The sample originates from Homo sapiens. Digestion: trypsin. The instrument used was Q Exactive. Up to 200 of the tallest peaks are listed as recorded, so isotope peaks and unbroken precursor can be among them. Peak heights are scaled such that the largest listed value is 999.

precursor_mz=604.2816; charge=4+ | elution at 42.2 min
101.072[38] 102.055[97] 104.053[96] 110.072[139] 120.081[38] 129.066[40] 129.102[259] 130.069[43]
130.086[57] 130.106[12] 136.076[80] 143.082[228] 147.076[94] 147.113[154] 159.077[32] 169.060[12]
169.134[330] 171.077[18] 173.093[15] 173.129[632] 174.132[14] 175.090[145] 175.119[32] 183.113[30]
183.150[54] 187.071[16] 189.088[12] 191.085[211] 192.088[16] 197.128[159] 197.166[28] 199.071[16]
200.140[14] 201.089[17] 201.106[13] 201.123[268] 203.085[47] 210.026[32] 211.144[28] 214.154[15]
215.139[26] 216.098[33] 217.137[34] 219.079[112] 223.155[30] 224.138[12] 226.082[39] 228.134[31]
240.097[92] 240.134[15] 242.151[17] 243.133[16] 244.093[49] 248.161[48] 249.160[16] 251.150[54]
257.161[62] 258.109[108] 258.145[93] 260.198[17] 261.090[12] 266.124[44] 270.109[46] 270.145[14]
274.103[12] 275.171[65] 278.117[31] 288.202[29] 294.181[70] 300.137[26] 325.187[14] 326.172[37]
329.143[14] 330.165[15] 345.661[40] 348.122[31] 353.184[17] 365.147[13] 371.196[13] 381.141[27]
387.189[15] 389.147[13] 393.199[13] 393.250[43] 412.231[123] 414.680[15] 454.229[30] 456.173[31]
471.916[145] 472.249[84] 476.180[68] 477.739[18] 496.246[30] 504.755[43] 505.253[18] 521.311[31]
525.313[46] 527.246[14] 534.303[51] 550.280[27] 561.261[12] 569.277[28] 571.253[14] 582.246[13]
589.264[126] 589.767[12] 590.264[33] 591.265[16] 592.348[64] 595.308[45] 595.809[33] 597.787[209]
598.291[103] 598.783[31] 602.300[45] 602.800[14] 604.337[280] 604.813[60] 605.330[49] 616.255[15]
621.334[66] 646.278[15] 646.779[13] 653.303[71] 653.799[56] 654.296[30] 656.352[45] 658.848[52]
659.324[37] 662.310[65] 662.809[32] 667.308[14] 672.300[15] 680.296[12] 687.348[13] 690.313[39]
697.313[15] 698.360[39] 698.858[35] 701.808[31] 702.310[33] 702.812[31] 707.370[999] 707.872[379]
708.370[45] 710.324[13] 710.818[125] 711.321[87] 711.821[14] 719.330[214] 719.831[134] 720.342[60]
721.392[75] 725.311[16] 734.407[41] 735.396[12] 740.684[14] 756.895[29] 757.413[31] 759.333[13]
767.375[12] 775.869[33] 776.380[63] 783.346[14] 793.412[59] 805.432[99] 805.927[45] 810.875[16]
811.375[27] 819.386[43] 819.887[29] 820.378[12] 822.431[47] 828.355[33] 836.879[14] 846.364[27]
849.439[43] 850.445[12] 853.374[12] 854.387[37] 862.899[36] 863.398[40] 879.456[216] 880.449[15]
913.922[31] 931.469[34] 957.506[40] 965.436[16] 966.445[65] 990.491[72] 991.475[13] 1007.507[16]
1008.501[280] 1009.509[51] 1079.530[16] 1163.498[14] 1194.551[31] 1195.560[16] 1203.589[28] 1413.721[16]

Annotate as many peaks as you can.
101.072: immonium Q; 102.055: immonium E; 104.053: immonium M; 110.072: immonium H; 129.102: y1-H2O; 130.086: y1-NH3; 130.106: y1-H2O isotope; 147.113: y1; 191.085: a2; 192.088: a2 isotope; 219.079: b2; 257.161: y2-H2O; 258.145: y2-NH3; 275.171: y2; 348.122: b3; 389.147: MEQ internal; 412.231: y3; 476.180: b4; 496.246: y8-NH3++; 504.755: y8++; 505.253: y8++ isotope; 525.313: y4; 569.277: y9++; 571.253: b5-H2O; 589.264: b5; 590.264: b5 isotope; 591.265: b5 2nd isotope; 597.787: y10++; 598.291: y10++ isotope; 653.303: y11-H2O++; 653.799: y11-H2O++ isotope; 654.296: y11-H2O++ 2nd isotope; 656.352: y5; 662.310: y11++; 662.809: y11++ isotope; 672.300: b6-H2O; 690.313: b6; 710.324: y12-H2O++; 710.818: y12-NH3++; 711.321: y12-NH3++ isotope; 711.821: y12-NH3++ 2nd isotope; 719.330: y12++; 719.831: y12++ isotope; 759.333: b7-H2O; 775.869: y13++; 776.380: y6-NH3; 793.412: y6; 810.875: y14-NH3++; 811.375: y14-NH3++ isotope; 819.386: y14++; 819.887: y14++ isotope; 846.364: b8-H2O; 854.387: y15-NH3++; 862.899: y15++; 863.398: y15++ isotope; 990.491: y8-H2O; 991.475: y8-NH3; 1008.501: y8; 1009.509: y8 isotope

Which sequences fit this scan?
SMEQLTSSLNEGENTHMIHQK 99%
Likely co-fragmented peptide: SLEGTEAQVFK (2+), giving 201.123: b2; 294.181: y2; 330.165: b3; 387.189: b4; 393.250: y3; 521.311: y4; 592.348: y5; 822.431: y7; 879.456: y8